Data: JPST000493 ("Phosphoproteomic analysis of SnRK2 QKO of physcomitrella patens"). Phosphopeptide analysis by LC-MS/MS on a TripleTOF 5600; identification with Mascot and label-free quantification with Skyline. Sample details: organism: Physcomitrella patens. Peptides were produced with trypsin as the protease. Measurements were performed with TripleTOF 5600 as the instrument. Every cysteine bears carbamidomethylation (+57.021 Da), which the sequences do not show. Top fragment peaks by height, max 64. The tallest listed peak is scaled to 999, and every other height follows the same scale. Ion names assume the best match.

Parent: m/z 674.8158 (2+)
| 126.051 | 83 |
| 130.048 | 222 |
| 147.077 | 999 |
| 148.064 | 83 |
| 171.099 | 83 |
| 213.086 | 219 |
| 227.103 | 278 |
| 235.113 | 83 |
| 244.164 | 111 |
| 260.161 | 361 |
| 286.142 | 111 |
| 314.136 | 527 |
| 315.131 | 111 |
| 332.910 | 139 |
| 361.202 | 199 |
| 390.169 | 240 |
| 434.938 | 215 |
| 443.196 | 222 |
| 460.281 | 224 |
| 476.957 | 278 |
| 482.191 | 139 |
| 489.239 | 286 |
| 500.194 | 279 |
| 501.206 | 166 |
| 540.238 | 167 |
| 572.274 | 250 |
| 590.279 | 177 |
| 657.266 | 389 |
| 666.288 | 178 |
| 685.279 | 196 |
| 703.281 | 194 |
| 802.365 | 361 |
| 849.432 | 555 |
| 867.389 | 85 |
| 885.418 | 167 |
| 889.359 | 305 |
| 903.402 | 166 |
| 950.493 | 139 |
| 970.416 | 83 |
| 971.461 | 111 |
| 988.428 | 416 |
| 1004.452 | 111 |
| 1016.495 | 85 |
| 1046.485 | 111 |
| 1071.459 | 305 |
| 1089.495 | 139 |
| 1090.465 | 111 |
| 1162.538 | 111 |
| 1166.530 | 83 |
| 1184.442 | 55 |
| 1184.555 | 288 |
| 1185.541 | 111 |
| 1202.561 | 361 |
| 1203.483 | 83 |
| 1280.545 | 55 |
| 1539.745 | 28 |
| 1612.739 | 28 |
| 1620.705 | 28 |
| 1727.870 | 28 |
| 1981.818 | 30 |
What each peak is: 147.077 -> y1 | 260.161 -> y2 | 361.202 -> y3 | 460.281 -> y4 | 849.432 -> y7 | 950.493 -> y8 | 500.194 -> b5 | 889.359 -> b8 | 988.428 -> b9 | 1202.561 -> b11 | 130.048 -> y1-NH3 | 482.191 -> b5-H2O | 970.416 -> b9-H2O | 1071.459 -> b10-H2O | 1184.555 -> b11-H2O | 213.086 -> internal PD | 227.103 -> internal PE | 314.136 -> internal PDT | 390.169 -> internal PEY | 489.239 -> internal PEYV | 590.279 -> internal PEYVT
Rank 1: DAPDTPEYVTIQ (confident, 99%)
Mods: none
Molecular formula: C59H89N13O23
Calculated mass: 1347.6194 Da
Precursor error: -1.8 ppm
Explained intensity: 56%
Observed mass: 1347.617 Da
Peptide ends: one end was not made by the enzyme